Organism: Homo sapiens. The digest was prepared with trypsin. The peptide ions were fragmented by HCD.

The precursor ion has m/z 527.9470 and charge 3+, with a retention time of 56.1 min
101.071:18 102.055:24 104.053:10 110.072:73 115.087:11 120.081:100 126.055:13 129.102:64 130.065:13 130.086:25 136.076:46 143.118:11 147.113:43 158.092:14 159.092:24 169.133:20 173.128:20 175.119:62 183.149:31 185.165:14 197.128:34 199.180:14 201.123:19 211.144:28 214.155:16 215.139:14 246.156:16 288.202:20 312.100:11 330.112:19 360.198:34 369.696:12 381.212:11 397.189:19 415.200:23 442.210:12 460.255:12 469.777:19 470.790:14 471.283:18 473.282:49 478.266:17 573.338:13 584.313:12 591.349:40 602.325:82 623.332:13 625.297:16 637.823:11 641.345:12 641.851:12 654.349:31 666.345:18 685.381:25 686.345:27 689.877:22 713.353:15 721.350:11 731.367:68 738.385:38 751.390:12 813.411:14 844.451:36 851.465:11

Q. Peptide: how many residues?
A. 14 residues long.

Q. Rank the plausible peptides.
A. LPPPSVM[Oxidation]IEEINAR
Assignment confidence: confident, 99%

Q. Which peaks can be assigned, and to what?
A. 102.055 [E immonium], 104.053 [M immonium], 158.092 [y1-NH3], 175.119 [y1], 183.149 [a2], 211.144 [b2], 246.156 [y2], 360.198 [y3], 381.212 [int PPSV], 473.282 [y4], 478.266 [int PPPSV], 573.338 [b6-H2O], 584.313 [y5-H2O], 591.349 [b6], 602.325 [y5], 625.297 [int PPPSVM[Oxidation]], 637.823 [y11^2+], 654.349 [y12-CH4SO^2+], 686.345 [y12^2+], 713.353 [y6-H2O], 731.367 [y6], 738.385 [b7], 844.451 [y7], 851.465 [b8]

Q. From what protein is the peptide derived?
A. Flavin-containing monooxygenase 1 (FMO1, Q01740), residues 399 to 412.